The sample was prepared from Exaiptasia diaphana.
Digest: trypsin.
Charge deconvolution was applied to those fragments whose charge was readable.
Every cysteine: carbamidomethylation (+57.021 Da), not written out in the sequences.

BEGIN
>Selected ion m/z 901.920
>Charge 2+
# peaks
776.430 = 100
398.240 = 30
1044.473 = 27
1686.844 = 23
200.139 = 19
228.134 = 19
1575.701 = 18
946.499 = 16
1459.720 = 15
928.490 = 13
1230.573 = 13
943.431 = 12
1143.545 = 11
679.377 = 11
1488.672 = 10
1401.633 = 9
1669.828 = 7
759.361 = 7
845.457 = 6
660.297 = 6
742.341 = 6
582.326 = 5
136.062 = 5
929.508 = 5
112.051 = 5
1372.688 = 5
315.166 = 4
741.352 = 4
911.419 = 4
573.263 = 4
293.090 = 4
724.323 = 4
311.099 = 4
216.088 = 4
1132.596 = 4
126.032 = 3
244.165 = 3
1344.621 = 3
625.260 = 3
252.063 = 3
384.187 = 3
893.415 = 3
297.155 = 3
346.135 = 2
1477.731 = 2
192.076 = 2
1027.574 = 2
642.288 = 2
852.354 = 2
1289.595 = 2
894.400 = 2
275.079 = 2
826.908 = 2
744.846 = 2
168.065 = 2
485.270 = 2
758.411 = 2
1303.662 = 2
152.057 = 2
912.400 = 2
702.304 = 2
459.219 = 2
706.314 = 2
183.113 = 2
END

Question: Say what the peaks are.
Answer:
m/z 244.165: y2 +PK
m/z 398.240: y4 +PG
m/z 485.270: y5 +S
m/z 582.326: y6 +P
m/z 679.377: y7 +P
m/z 776.430: y8 +P
m/z 943.431: y9 +S[+79.9663]
m/z 1044.473: y10 +T
m/z 1143.545: y11 +V
m/z 1230.573: y12 +S
m/z 1344.621: y13 +N
m/z 1401.633: y14 +G
m/z 1488.672: y15 +S
m/z 744.846: y15++
m/z 1575.701: y16 +S
m/z 228.134: b2 +NL
m/z 315.166: b3 +S
m/z 459.219: b5 +SG
m/z 573.263: b6 +N
m/z 660.297: b7 +S
m/z 759.361: b8 +V
m/z 758.411: y8-H2O
m/z 845.457: y9-H3PO4
m/z 946.499: y10-H3PO4
m/z 1132.596: y12-H3PO4
m/z 1303.662: y14-H3PO4
m/z 1477.731: y16-H3PO4
m/z 297.155: b3-H2O
m/z 384.187: b4-H2O
m/z 642.288: b7-H2O
m/z 741.352: b8-H2O
m/z 742.341: b8-NH3
m/z 200.139: a2
m/z 893.415: p-NH3++
m/z 346.135: int. SSGN

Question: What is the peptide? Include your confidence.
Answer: NLSSGNSVTS[+79.9663]PPPSPGPK, probability 99%

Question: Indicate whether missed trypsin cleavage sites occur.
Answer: Missed sites: 0.

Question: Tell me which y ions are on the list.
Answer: y2, y4, y5, y6, y7, y8, y9, y10, y11, y12, y13, y14, y15 and y16.

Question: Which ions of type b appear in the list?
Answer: b2, b3, b5, b6, b7 and b8.